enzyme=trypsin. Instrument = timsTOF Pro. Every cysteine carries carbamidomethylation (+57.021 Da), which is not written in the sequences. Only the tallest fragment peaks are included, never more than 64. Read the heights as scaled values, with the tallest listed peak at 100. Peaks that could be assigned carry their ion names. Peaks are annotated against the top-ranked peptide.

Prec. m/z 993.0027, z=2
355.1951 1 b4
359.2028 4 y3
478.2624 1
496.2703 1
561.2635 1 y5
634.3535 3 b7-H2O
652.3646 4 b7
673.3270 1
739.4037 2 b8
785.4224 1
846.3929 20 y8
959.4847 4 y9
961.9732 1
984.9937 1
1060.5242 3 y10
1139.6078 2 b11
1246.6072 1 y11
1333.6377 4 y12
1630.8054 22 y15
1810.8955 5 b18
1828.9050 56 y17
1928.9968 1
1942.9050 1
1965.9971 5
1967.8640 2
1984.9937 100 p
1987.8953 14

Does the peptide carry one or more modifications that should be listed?
No reportable modification.

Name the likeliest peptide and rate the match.
GVPTPSISWTLPSTSDPSR
Estimated confidence: almost certain

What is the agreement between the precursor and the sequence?
The deviation from the calculated m/z of 993.0024 is +0.3 ppm.

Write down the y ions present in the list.
y3, y5, y8, y9, y10, y11, y12, y15 and y17.

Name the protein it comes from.
Neural cell adhesion molecule 1-like isoform X1 (LOC109057112, A0A9Q9X975, Cyprinus carpio), residues 235 to 253 (shared; other genes: 7).

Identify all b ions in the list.
b4, b7, b8, b11 and b18.